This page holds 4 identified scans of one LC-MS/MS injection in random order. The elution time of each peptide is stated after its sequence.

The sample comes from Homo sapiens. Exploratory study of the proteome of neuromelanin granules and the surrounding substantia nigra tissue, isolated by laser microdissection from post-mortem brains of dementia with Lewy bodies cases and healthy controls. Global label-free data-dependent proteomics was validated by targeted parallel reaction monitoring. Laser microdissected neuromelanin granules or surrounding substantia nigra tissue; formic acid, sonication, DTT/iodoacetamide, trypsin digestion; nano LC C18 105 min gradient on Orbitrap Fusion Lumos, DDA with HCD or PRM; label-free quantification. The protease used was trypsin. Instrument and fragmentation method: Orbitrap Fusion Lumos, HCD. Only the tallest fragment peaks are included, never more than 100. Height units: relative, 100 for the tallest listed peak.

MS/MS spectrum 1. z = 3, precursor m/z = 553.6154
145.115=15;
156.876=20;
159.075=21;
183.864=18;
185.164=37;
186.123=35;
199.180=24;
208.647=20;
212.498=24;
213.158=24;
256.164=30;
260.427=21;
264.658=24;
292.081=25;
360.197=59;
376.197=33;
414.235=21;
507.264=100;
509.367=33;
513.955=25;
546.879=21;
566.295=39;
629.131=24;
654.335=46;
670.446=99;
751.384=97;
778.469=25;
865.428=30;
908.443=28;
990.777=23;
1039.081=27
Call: VGVFYVENPFFGQR - 99%
Ions assigned:
b3	256.164
y3	360.197
y6^2	376.197
y4	507.264
b5	566.295
y5	654.335
y6	751.384
y7	865.428
b8	908.443
RT (min): 95.9

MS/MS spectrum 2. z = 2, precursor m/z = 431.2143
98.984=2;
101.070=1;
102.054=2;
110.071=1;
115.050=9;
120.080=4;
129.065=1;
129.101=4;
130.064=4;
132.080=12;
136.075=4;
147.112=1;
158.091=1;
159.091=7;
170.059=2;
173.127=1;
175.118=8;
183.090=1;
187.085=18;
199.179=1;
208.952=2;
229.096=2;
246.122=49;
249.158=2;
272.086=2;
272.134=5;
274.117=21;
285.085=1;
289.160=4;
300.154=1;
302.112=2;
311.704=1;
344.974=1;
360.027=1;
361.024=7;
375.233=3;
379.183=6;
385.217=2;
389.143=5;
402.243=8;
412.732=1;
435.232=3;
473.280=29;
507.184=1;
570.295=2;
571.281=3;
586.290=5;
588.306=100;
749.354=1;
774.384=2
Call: SWDAINR - 99%
Ions assigned:
y1-NH3	158.091
Imm-W	159.091
y1	175.118
a2	246.122
y2-NH3	272.134
b2	274.117
y2	289.160
internal DAI	300.154
internal WD	302.112
y6-NH3^2	379.183
y3-NH3	385.217
b3	389.143
y3	402.243
y4	473.280
y5-H2O	570.295
y5-NH3	571.281
y5	588.306
y6	774.384
RT (min): 31.2

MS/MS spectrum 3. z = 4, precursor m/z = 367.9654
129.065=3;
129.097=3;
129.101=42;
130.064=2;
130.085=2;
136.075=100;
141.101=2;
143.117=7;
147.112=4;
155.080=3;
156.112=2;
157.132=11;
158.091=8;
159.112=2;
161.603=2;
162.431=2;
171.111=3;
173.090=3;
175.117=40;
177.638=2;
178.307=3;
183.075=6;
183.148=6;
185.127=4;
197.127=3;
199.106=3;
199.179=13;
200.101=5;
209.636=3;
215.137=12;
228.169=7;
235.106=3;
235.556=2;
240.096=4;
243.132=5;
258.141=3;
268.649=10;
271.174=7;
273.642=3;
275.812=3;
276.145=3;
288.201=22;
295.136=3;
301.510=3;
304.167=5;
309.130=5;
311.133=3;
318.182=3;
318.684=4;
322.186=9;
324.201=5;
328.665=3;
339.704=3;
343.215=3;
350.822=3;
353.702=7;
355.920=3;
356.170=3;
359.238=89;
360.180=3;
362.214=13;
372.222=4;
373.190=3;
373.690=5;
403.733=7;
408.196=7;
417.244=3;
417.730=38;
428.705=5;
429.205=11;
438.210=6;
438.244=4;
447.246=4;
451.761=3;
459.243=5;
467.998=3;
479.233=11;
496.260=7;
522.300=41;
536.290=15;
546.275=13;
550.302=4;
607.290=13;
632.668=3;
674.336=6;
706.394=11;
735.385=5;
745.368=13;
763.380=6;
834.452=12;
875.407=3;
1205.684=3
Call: VKGGGHVAQIYAIR - 99%
Ions assigned:
Imm-Y	136.075
internal VA-CO	143.117
internal AI-CO	157.132
y1-NH3	158.091
internal VA	171.111
y1	175.117
internal AI	185.127
internal AQ	200.101
b2	228.169
internal YA	235.106
b6^2	268.649
y2-NH3	271.174
y2	288.201
internal GGGH	309.130
b7^2	318.182
b4-H2O	324.201
b8^2	353.702
y3	359.238
b9^2	417.730
y4	522.300
b6	536.290
b8	706.394
b9	834.452
Likely co-fragmented peptide: LLEAQSHFR [z=3] - y2 322.186, y3 459.243, y4 546.275, y5 674.336, y6 745.368
RT (min): 26.0

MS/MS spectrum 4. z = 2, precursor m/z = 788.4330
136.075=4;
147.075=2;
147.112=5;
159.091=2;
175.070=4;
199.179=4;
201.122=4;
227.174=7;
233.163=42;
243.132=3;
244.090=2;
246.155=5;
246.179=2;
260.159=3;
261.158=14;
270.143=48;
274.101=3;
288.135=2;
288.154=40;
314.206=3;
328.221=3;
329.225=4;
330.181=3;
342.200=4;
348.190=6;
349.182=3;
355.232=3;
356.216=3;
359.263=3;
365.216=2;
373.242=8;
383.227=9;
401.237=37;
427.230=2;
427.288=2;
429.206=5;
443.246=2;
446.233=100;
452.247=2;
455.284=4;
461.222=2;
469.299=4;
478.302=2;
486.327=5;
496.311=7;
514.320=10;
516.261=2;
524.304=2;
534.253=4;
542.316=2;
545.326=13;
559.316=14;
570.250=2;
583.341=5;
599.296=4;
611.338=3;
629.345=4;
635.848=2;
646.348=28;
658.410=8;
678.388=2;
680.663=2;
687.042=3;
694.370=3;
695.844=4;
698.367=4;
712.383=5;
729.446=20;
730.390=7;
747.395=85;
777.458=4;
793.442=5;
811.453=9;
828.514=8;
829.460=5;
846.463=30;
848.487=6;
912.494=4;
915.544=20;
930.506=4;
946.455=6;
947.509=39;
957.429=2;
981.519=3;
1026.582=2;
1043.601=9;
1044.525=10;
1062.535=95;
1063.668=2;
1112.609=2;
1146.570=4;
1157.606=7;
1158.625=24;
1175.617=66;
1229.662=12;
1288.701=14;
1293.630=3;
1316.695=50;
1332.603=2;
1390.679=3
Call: SSLLLDTVTSIPSSR - 99%
Ions assigned:
a2	147.075
b2	175.070
internal LL-CO	199.179
internal SL	201.122
internal LL	227.174
a3	260.159
b3-H2O	270.143
b3	288.154
internal SLL	314.206
internal LLD	342.200
y3	349.182
a4	373.242
b4-H2O	383.227
b4	401.237
internal SLLL	427.288
y4-NH3	429.206
internal LLDT	443.246
y4	446.233
internal LLLD	455.284
a5	486.327
b5-H2O	496.311
b5	514.320
y5	559.316
b6-H2O	611.338
b6	629.345
y12-H2O^2	635.848
y6	646.348
b7-H2O	712.383
b7	730.390
y7	747.395
b8-H2O	811.453
b8	829.460
y8	846.463
b9-H2O	912.494
b9	930.506
y9	947.509
y10-H2O	1044.525
y10	1062.535
b11-H2O	1112.609
y11-H2O	1157.606
y11	1175.617
y12	1288.701
Likely co-fragmented peptide: FISADQSVALGELVK [z=2] - y1 147.112, y2 246.179, b2 261.158, b3 348.190, y3 359.263, b5 534.253, y5 545.326, y6 658.410, y7 729.446, y8 828.514, y9 915.544, y10 1043.601, y11 1158.625, y12 1229.662, y13 1316.695
RT (min): 79.5